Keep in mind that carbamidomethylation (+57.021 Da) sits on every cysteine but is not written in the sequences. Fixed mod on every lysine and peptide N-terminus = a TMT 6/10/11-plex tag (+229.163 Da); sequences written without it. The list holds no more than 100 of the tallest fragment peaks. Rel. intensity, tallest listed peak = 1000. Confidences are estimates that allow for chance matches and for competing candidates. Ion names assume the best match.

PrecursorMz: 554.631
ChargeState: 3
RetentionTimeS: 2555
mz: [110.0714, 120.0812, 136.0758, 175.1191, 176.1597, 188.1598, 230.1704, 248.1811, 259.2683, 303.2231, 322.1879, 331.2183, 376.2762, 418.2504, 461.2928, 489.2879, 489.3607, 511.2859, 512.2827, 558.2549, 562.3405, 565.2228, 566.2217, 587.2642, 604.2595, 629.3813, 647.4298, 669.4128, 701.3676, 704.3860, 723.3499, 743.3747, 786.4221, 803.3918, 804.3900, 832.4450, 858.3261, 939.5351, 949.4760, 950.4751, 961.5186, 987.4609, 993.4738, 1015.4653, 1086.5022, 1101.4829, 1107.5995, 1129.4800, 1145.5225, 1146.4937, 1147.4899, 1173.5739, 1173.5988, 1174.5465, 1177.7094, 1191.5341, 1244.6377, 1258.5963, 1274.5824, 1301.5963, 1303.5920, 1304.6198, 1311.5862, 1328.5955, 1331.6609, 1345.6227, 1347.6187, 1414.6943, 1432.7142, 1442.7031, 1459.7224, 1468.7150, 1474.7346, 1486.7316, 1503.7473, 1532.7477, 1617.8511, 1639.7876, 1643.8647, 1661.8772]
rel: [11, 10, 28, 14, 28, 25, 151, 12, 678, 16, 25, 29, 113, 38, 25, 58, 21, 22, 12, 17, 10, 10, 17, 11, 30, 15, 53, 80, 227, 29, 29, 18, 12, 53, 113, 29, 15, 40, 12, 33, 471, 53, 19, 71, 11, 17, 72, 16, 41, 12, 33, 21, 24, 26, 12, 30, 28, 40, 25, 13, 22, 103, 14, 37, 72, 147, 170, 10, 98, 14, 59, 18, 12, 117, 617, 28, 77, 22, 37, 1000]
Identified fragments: y1 (376.2762), y2 (489.3607), y4 (647.4298), y6 (961.5186), y8 (1173.5988), y9 (1244.6377), y10 (1331.6609), b1 (331.2183), b2 (418.2504), b3 (489.2879), b5 (701.3676), b7 (1015.4653), a1 (303.2231), a3 (461.2928), a7 (987.4609), p (1661.8772), immonium Y (136.0758), intact tag (230.1704)
Candidates:
#1 TSAPDYEGTIK, carrying a sodium ion in place of a proton (+21.982 Da) at an undetermined site [90%]
Measured neutral mass: 1660.871 Da

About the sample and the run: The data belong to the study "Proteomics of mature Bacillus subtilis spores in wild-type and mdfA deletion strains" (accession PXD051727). The sample is from Bacillus subtilis PY79. For digestion, trypsin was used. Measured on Orbitrap Fusion.